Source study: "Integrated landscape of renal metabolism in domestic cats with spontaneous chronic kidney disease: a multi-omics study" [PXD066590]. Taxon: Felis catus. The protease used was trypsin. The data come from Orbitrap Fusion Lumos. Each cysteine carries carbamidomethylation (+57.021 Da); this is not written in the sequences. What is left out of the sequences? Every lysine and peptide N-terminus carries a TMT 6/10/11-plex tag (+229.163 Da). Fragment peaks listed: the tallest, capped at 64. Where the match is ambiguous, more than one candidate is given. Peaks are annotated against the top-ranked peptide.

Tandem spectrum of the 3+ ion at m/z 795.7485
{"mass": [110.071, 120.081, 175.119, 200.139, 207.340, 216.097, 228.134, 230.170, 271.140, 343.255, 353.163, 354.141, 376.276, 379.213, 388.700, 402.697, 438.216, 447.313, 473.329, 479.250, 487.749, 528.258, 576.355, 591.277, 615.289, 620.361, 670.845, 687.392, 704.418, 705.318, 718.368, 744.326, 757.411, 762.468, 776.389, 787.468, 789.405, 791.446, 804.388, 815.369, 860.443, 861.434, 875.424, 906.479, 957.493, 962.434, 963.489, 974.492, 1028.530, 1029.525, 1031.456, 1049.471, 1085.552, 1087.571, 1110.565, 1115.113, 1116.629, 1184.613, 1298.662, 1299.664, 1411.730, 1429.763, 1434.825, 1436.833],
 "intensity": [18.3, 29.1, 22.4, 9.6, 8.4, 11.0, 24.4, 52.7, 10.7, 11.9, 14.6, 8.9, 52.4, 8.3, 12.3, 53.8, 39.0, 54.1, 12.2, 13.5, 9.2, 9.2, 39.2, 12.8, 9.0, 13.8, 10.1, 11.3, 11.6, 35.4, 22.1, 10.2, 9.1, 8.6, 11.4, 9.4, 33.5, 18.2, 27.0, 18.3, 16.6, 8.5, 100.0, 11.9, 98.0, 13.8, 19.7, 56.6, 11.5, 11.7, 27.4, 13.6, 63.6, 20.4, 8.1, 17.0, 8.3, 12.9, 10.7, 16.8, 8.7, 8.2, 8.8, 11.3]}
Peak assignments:
175.119,y1+ +R
718.368,y7+
789.405,y8+ +A
860.443,y9+ +A
957.493,y10+ +P
479.250,y10++
1028.530,y11+ +A
1085.552,y12+ +G
1184.613,y13+ +V
1298.662,y14+ +N
591.277,b3+ +SNC
705.318,b4+ +N
804.388,b5+ +V
875.424,b6+ +A
974.492,b7+ +V
1087.571,b8+ +I
776.389,a5+
200.139,int(IN-CO)
228.134,int(IN)
271.140,int(NVG)
230.170,intact tag
1029.525,y11+ isotope
1299.664,y14+ isotope
Best match: SNCNVAVINVGAPAAGMNAAVR
How sure: high
Lower-ranked matches: -
PTMs: only the fixed ones; Formula: C96[13C]4H170N31[15N]O31S2; Precursor error: -0.8 ppm; Bonds covered: 14 of 21; From protein: ATP-dependent 6-phosphofructokinase (PFKP, A0ABI7YTJ9); Organism: Felis catus; Neutral mass: 2384.224 Da; Order not shown by the fragments: S1-C3, G16-V21